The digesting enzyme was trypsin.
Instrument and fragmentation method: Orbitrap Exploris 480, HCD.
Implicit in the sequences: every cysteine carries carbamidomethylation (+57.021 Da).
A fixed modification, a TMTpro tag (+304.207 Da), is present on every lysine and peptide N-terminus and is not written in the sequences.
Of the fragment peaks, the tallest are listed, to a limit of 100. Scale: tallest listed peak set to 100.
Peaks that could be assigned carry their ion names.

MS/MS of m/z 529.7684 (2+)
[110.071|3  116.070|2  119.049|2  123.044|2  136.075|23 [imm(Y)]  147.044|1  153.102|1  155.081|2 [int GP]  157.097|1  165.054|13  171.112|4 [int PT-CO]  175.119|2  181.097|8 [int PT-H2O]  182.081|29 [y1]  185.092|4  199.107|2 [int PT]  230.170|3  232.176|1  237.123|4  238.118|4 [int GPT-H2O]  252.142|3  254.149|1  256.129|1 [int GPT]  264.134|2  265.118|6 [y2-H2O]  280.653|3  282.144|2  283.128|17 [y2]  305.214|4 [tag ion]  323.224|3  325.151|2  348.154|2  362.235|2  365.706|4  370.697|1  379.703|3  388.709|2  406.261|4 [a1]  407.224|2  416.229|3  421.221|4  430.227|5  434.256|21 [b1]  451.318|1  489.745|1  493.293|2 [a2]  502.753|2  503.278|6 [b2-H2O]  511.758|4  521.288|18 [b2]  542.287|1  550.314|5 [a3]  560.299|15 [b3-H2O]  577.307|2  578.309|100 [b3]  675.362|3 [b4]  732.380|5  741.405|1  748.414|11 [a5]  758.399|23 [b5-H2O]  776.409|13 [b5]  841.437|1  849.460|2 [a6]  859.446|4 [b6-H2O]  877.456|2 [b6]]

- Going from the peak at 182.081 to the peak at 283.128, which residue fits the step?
  gap=101.047; residue=threonine (T); residue mass=101.048

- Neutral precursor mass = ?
  1057.522 Da, which is the difference m/z − 1.00728 multiplied by 2.

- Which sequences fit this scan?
  * ESGPTTY [0.99]

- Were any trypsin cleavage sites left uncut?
  No, none.

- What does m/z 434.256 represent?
  The annotation at m/z 434.256 is b1, which stands for the first residue (E), charge 1+.

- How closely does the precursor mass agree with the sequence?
  Calculated m/z: 529.7699; error: -2.8 ppm.

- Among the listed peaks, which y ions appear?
  y1 and y2.